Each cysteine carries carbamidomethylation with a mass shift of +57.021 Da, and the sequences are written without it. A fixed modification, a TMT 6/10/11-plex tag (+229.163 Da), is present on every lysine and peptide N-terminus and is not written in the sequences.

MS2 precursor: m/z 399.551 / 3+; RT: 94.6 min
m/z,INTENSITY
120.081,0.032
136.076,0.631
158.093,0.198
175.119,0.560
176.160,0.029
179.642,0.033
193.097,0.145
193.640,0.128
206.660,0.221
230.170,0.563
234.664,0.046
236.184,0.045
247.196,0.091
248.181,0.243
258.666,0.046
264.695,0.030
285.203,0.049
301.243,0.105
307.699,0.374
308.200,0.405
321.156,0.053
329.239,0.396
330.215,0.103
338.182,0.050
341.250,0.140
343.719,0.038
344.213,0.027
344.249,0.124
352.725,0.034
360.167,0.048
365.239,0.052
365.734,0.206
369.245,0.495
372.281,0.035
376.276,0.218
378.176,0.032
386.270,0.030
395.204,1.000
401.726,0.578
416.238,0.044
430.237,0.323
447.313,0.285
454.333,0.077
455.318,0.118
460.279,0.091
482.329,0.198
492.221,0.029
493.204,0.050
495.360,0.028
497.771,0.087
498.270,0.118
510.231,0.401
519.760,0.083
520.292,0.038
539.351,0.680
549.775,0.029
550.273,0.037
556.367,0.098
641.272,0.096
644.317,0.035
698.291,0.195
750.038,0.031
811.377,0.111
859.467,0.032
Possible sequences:
- RLGMDGYR - 0.99
Matched intensity: 54%; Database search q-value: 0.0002; Protein: Lysozyme C (LYZ, P61626); Protein positions: 32-39; Taxon: Homo sapiens; Neutral mass: 1195.631 Da
Labelled peaks:
y1+ +R	175.119
y2+ +Y	338.182
y3+ +G	395.204
y4+ +D	510.231
y5+ +M	641.272
y6+ +G	698.291
y7+ +L	811.377
b1+ +R	386.270
b1++	193.640
b4++ +LGM	344.213
b5++ +D	401.726
b6+ +G	859.467
b6++	430.237
y1-NH3+	158.093
y2-NH3+	321.156
y3-NH3+	378.176
y4-H2O+	492.221
y4-NH3+	493.204
b2-NH3+	482.329
b3-NH3+	539.351
Y immonium	136.076
intact tag	230.170

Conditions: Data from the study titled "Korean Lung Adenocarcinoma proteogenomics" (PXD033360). Sample origin: Homo sapiens. Sample details: material: lung tissue; clinical group: never-smoker lung adenocarcinoma without EGFR or ALK alteration; extract: tryptic peptides, high-pH reversed-phase fraction, global proteome; fraction: 24. Protease for the digest: trypsin. The fragmentation method was HCD, and the measurements were made on Q Exactive.